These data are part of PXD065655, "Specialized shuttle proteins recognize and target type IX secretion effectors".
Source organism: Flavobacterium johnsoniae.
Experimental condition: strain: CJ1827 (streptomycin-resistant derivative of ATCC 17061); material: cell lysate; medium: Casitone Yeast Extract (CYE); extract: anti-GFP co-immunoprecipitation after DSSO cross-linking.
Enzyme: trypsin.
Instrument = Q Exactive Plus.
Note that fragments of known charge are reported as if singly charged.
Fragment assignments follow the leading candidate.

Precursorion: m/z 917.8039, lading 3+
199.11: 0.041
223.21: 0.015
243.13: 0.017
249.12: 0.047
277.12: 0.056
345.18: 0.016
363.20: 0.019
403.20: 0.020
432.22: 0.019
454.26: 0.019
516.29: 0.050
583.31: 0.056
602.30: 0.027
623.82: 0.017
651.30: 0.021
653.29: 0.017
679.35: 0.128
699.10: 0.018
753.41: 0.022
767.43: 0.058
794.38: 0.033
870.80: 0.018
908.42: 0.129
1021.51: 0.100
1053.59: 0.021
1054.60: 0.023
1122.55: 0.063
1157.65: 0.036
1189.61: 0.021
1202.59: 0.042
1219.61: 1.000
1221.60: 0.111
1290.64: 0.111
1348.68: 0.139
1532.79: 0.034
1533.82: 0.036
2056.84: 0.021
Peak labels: 403.20 (y3 +NNR), 516.29 (y4 +L), 679.35 (y5 +Y), 794.38 (y6 +D), 908.42 (y7 +N), 1021.51 (y8 +L), 1122.55 (y9 +T), 1219.61 (y10 +P), 1290.64 (y11 +A), 277.12 (b2 +EF), 653.29 (b6), 1348.68 (b12), 1532.79 (b14 +IA), 249.12 (a2), 199.11 (int(PT)), 243.13 (int(IE))
First choice: EFVGYGIKPDIEIAPTLNDYLNNR
Certainty: very high, 99%
Mods: none
Matched intensity: 76%
Bonds covered: 12 of 23
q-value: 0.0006